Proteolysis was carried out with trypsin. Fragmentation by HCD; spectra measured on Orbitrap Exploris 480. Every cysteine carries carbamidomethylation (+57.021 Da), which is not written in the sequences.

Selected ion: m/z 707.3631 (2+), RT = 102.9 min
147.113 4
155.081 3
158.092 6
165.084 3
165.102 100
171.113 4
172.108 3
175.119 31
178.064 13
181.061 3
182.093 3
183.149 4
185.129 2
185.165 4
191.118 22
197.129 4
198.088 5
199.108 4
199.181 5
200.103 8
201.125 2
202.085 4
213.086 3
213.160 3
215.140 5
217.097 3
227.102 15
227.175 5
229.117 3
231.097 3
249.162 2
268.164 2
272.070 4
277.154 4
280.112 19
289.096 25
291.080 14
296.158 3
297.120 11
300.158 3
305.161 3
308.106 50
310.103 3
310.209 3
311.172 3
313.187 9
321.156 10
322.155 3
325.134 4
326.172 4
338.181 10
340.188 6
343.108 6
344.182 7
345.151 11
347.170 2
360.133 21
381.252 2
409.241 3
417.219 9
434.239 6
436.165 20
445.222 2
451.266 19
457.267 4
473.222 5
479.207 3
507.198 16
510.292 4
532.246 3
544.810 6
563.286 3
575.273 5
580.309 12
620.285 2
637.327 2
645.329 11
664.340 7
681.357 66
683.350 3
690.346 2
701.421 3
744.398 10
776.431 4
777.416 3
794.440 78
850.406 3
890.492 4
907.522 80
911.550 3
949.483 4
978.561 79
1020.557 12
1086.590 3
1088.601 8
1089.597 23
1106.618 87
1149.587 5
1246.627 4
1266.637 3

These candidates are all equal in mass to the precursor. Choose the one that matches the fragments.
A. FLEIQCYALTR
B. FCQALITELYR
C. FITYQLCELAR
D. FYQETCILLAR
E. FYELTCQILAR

B
How many b and y ions does each candidate match? 2 for A, 13 for B, 2 for C, 2 for D and 2 for E.

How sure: 0.99
Peak assignments: 158.092 y1-NH3 | 172.108 internal-QA-CO | 175.119 y1 | 185.129 internal-AL | 197.129 internal-IT-H2O | 199.181 internal-LI-CO | 200.103 internal-QA | 213.086 internal-TE-H2O | 215.140 internal-IT | 227.175 internal-LI | 231.097 internal-TE | 249.162 internal-LY-CO | 277.154 internal-LY | 280.112 a2 | 289.096 internal-CQ | 308.106 b2 | 313.187 internal-QAL | 321.156 y2-NH3 | 326.172 internal-ITE-H2O | 338.181 y2 | 344.182 internal-ITE | 360.133 internal-CQA | 434.239 y3-NH3 | 436.165 b3 | 451.266 y3 | 457.267 internal-LITE | 479.207 a4 | 507.198 b4 | 544.810 y9-H2O++ | 563.286 y4-NH3 | 580.309 y4 | 620.285 b5 | 681.357 y5 | 776.431 y6-H2O | 777.416 y6-NH3 | 794.440 y6 | 890.492 y7-NH3 | 907.522 y7 | 978.561 y8 | 1088.601 y9-H2O | 1089.597 y9-NH3 | 1106.618 y9